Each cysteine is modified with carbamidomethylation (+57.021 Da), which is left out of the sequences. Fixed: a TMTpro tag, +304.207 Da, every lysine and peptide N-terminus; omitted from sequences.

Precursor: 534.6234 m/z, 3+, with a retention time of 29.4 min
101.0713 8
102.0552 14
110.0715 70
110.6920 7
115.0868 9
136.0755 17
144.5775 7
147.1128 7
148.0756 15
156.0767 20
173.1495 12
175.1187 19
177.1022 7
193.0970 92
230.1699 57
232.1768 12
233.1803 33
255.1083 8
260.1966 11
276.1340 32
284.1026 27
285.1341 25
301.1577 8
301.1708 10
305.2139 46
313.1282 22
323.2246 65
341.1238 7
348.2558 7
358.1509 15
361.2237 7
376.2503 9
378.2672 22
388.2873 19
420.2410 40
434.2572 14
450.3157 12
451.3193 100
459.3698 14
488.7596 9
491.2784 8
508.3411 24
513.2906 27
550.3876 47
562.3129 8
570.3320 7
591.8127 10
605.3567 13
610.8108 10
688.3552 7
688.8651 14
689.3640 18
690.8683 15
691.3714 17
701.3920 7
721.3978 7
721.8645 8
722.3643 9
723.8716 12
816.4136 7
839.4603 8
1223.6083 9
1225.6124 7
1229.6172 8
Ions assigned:
  451.3193 y1
  508.3411 y2
  591.8127 y8(2+)
  420.2410 b1
  491.2784 b2
  562.3129 b3
  605.3567 y3-NH3
  701.3920 b4-NH3
  816.4136 b5-NH3
  513.2906 precursor-CH4SO(3+)
  305.2139 whole tag
Peptide: DAARDM(ox)NGK - 0.99
Modified residues: oxidation on M6 | Precursor error: -0.3 ppm | Backbone bonds with an ion: 5 of 8 | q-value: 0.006 | Observed mass: 1600.848 Da | Stretches of unproven order: R4-N7

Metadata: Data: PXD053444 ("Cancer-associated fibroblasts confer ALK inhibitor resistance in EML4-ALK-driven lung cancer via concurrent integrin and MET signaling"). The sample originates from Homo sapiens. Urea lysis, reduction/alkylation, Lys-C digestion, TMTpro 16-plex labelling, pooling, high-pH reversed-phase fractionation into 24 concatenated fractions; nanoLC C18 120-min gradient, Q Exactive HF-X, top-20 DDA. Sample conditions: run type: fraction series; extract: whole proteome (no phospho-enrichment); tmt channels: vehicle (DMSO) or ALK inhibitor (AL1), monoculture or coculture with fibroblasts, 4 replicates each; fraction: 11. The spectra were recorded with HCD fragmentation.